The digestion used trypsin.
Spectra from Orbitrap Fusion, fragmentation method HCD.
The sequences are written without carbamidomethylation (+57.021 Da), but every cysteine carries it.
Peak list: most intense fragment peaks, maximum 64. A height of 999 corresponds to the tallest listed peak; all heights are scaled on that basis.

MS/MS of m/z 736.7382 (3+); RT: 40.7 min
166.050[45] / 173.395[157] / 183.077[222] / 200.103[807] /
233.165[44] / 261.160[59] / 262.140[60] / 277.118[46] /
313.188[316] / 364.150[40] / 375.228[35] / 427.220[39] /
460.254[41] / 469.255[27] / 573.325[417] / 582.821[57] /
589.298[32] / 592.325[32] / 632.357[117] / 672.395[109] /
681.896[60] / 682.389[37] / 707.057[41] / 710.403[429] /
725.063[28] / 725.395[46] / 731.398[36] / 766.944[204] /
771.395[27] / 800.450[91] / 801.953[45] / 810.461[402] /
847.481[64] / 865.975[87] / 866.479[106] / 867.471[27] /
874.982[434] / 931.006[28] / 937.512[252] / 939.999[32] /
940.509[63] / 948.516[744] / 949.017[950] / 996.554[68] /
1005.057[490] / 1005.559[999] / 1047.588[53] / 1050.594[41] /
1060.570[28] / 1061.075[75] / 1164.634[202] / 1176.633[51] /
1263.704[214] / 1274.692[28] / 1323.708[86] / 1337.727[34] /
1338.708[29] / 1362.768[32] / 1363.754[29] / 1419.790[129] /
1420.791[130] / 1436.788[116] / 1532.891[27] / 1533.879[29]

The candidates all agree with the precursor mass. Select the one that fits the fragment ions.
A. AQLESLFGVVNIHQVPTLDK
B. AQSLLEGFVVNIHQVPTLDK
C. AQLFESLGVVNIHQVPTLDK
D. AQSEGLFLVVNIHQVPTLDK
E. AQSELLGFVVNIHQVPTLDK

Answer: C

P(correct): 99%
What each peak is: 183.077 b2-NH3 | 200.103 b2 | 233.165 LF-CO internal | 261.160 LF internal | 262.140 y2 | 277.118 FE internal | 313.188 b3 | 364.150 FES internal | 375.228 y3 | 427.220 PTLD internal | 460.254 b4 | 469.255 y8++ | 573.325 y5 | 582.821 y10++ | 589.298 b5 | 632.357 y11++ | 672.395 y6 | 681.896 y12++ | 710.403 y13++ | 766.944 y14++ | 800.450 y7 | 801.953 y15-NH3++ | 810.461 y15++ | 865.975 y16-H2O++ | 866.479 y16-H2O++ M+1 | 874.982 y16++ | 937.512 y8 | 939.999 y17-NH3++ | 940.509 y17-NH3++ M+1 | 948.516 y17++ | 949.017 y17++ M+1 | 1005.057 y18++ | 1005.559 y18++ M+1 | 1050.594 y9 | 1060.570 y19-NH3++ | 1164.634 y10 | 1263.704 y11 | 1362.768 y12 | 1419.790 y13 | 1420.791 y13 M+1 | 1532.891 y14